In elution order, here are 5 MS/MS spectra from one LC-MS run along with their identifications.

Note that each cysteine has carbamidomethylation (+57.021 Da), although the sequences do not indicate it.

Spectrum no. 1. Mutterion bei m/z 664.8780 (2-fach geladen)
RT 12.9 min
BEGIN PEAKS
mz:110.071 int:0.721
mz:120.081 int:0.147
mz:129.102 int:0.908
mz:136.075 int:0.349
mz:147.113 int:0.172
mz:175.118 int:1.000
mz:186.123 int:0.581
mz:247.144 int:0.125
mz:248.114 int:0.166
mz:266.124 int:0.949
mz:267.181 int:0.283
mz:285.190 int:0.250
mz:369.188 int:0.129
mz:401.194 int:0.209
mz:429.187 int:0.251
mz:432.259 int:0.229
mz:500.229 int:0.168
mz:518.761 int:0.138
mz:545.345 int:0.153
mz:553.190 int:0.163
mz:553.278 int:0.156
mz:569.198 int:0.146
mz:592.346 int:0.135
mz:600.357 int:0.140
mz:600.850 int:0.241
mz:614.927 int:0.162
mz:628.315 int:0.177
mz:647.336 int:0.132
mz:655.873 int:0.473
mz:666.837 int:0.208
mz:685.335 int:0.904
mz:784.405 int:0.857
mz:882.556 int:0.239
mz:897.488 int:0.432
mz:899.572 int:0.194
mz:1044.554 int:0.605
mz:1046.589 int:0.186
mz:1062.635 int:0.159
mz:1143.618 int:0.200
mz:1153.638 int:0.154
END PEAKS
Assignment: GKVFIVGGANPNR
P(correct): 0.99
Formula: C59H97N19O16; Theoretical neutral mass: 1327.7361 Da; Matched intensity: 50%; Bonds covered: 7 of 12; Precursor neutral mass: 1327.741 Da; Residues the ladder does not order: G1-K2, G8-N12
Explained peaks: 175.118 = y1 | 685.335 = y7 | 784.405 = y8 | 1044.554 = y10 | 186.123 = b2 | 655.873 = parent-H2O(2+) | 897.488 = y9 | 267.181 = b3-H2O | 285.190 = b3 | 432.259 = b4 | 1143.618 = y11 | 628.315 = y6 | 545.345 = b5 | 120.081 = Imm-F | 369.188 = y3-NH3 | 247.144 = VF internal

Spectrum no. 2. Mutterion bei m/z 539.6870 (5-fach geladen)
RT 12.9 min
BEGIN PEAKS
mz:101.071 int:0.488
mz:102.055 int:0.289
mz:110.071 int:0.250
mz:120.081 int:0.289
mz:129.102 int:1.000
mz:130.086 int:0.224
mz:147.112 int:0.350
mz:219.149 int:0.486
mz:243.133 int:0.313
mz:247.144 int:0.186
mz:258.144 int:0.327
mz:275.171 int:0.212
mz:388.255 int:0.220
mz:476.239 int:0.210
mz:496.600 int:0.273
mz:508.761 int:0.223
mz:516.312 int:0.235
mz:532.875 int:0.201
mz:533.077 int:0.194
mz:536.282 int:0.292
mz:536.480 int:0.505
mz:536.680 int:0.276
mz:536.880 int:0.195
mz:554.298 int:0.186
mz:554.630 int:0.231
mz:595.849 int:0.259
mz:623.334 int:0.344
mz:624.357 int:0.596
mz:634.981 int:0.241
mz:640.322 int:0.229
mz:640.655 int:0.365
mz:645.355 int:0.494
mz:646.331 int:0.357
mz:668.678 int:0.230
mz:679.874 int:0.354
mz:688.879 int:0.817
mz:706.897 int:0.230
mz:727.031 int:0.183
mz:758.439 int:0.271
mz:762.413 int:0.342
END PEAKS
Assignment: KGKQTMQVDEHARPQTTLEQLQK
P(correct): 0.90
Formula: C113H192N36O38S; Theoretical neutral mass: 2693.3919 Da; Matched intensity: 44%; Bonds covered: 9 of 22; Precursor neutral mass: 2693.399 Da; Residues the ladder does not order: K1-D9, E10-H11, A12-P14, Q15-T17
Explained peaks: 129.102 = y1-H2O | 645.355 = y5 | 101.071 = Imm-Q | 646.331 = b17(3+) | 147.112 = y1 | 258.144 = y2-NH3 | 536.282 = b14(3+) | 102.055 = Imm-E | 758.439 = y6 | 110.071 = Imm-H | 516.312 = y4 | 706.897 = y12(2+) | 130.086 = y1-NH3 | 508.761 = b9(2+) | 388.255 = y3 | 275.171 = y2 | 727.031 = b19(3+)

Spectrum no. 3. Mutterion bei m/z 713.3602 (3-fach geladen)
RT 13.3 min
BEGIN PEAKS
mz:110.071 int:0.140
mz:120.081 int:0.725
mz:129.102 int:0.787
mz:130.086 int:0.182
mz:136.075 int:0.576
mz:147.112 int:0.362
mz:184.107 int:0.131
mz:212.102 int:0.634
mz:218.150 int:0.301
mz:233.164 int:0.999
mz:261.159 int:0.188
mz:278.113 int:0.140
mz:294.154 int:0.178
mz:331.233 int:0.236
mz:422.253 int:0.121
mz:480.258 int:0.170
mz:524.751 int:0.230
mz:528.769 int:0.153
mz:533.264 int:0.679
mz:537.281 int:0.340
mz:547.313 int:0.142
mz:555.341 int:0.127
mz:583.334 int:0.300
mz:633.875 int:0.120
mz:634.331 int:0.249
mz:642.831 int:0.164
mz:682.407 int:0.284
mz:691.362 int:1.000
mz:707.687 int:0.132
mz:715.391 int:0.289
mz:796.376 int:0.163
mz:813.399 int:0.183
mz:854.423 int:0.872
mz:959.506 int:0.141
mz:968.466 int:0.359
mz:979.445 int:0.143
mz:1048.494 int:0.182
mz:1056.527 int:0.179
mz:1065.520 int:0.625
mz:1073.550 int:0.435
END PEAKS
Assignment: FIKGHVYNNPNYGSSELAK
P(correct): 0.99
Formula: C97H144N26O29; Theoretical neutral mass: 2137.0593 Da; Matched intensity: 91%; Bonds covered: 12 of 18; Precursor neutral mass: 2137.059 Da; Residues the ladder does not order: F1-I2, K3-H5, Y7-N8, G13-S14, S15-E16
Explained peaks: 691.362 = y7 | 233.164 = a2 | 854.423 = y8 | 129.102 = y1-H2O | 120.081 = Imm-F | 533.264 = y10(2+) | 212.102 = NP internal | 1065.520 = y10 | 136.075 = Imm-Y | 1073.550 = b9 | 147.112 = y1 | 968.466 = y9 | 537.281 = b9(2+) | 218.150 = y2 | 583.334 = b5 | 682.407 = b6 | 331.233 = y3 | 524.751 = y10-NH3(2+) | 261.159 = b2 | 130.086 = y1-NH3 | 1048.494 = y10-NH3 | 1056.527 = b9-NH3 | 294.154 = GHV internal | 480.258 = b8(2+) | 642.831 = b11(2+) | 528.769 = b9-NH3(2+) | 547.313 = y5 | 959.506 = b8 | 278.113 = YN internal | 110.071 = Imm-H | 707.687 = parent-NH3(3+) | 184.107 = NP-CO internal | 555.341 = a5 | 422.253 = KGHV internal

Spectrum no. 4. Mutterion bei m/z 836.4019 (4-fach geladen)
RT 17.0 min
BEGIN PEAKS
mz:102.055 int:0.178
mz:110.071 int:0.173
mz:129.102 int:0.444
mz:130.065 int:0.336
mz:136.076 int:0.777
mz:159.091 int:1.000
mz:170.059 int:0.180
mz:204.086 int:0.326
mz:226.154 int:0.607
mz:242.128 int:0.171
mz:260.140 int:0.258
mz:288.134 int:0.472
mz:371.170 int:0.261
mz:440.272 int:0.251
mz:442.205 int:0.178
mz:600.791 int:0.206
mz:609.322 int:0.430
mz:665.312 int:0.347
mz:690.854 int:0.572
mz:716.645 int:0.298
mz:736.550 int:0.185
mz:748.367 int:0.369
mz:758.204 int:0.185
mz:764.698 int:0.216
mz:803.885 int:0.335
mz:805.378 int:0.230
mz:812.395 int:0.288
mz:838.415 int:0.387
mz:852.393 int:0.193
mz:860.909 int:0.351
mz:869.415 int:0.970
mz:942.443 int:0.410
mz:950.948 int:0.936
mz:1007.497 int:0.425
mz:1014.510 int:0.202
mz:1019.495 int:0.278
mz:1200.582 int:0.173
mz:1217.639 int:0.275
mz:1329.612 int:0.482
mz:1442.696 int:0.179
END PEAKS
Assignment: WTTAPKPTMADELYNQDYPIHSVEDRHK
P(correct): 0.90
Formula: C148H220N40O47S; Theoretical neutral mass: 3341.5775 Da; Matched intensity: 78%; Bonds covered: 12 of 27; Precursor neutral mass: 3341.578 Da; Residues the ladder does not order: W1-T2, T3-M9, A10-D11, P19-I20, H21-D25, R26-K28
Explained peaks: 159.091 = Imm-W | 869.415 = y14(2+) | 950.948 = y15(2+) | 136.076 = Imm-Y | 226.154 = PK internal | 690.854 = y11(2+) | 1329.612 = b12 | 288.134 = b2 | 129.102 = y1-H2O | 609.322 = y10(2+) | 1007.497 = y8 | 942.443 = y15-NH3(2+) | 748.367 = y12(2+) | 860.909 = y14-NH3(2+) | 665.312 = b12(2+) | 803.885 = y13-NH3(2+) | 812.395 = y13(2+) | 1217.639 = y10 | 371.170 = b3-H2O | 260.140 = a2 | 440.272 = y3 | 600.791 = b11(2+) | 1014.510 = b9 | 1442.696 = b13 | 102.055 = Imm-E | 442.205 = b4-H2O | 110.071 = Imm-H

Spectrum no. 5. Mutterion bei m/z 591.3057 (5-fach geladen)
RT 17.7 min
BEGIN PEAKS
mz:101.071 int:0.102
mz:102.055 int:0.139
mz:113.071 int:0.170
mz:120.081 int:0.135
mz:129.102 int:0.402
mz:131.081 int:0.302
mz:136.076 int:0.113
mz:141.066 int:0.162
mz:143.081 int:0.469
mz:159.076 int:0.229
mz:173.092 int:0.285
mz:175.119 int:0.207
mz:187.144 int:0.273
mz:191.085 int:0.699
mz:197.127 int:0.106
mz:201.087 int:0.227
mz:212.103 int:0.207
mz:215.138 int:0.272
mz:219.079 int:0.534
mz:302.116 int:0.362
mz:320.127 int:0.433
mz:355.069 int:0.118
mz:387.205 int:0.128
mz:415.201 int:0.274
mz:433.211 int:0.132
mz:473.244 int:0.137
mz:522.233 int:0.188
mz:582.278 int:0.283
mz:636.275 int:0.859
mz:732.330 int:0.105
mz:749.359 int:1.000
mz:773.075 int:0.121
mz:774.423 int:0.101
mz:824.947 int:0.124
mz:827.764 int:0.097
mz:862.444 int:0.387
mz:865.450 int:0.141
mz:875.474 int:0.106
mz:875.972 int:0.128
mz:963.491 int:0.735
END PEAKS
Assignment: GTAELM[Oxidation]QQKEATTEQQLKELFEKQK
P(correct): 0.90
Formula: C126H210N34O45S; Theoretical neutral mass: 2951.4910 Da; Matched intensity: 22%; Bonds covered: 6 of 24; Precursor neutral mass: 2951.492 Da; Residues the ladder does not order: G1-T2, A3-E4, M6-A11, E14-K25
Explained peaks: 129.102 = y1-H2O | 131.081 = a2 | 159.076 = b2 | 212.103 = b3-H2O | 141.066 = b2-H2O | 865.450 = y21(3+) | 102.055 = Imm-E | 120.081 = Imm-F | 875.972 = y14(2+) isotope | 824.947 = y13(2+) | 875.474 = y14(2+) | 101.071 = Imm-Q | 774.423 = y12(2+) | 827.764 = y20(3+)

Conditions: The sample derives from Homo sapiens. enzyme=trypsin. Frag. method: HCD.